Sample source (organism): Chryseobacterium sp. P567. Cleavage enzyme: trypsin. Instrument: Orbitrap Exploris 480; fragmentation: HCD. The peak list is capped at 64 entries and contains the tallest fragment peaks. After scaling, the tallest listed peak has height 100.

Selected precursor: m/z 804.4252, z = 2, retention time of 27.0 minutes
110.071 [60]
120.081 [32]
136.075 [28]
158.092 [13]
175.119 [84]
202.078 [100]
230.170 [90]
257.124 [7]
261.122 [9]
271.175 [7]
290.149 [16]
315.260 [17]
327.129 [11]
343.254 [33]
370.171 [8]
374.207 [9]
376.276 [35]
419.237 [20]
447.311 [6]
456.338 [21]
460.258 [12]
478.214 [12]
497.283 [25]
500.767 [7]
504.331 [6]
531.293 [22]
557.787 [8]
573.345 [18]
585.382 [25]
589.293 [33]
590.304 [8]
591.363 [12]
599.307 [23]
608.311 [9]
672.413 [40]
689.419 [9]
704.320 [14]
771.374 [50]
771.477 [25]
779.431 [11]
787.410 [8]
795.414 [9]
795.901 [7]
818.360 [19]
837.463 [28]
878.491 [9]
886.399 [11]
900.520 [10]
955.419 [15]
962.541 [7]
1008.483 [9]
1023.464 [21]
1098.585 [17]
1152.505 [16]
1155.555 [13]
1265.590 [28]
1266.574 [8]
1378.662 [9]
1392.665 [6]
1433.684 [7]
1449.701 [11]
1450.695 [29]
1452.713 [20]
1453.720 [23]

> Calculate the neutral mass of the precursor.
1606.836 Da. Working: subtract the proton mass 1.00728 from the m/z, then multiply by 2.

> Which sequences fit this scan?
#1 [TMT6plex]-ILEHDYNTAFR [0.99]

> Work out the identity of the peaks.
110.071 = imm(H); 120.081 = imm(F); 136.075 = imm(Y); 158.092 = y_1-NH3; 175.119 = y_1; 230.170 = whole tag; 315.260 = a_1; 343.254 = b_1; 419.237 = b_5++; 456.338 = b_2; 500.767 = b_6++; 557.787 = b_7++; 585.382 = b_3; 590.304 = y_5-H2O; 599.307 = b_8-H2O++; 608.311 = y_5; 771.374 = y_6; 795.414 = prec-H2O++; 795.901 = prec-NH3++; 837.463 = b_5; 886.399 = y_7; 1023.464 = y_8; 1152.505 = y_9; 1265.590 = y_10

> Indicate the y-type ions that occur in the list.
y1, y5, y6, y7, y8, y9 and y10.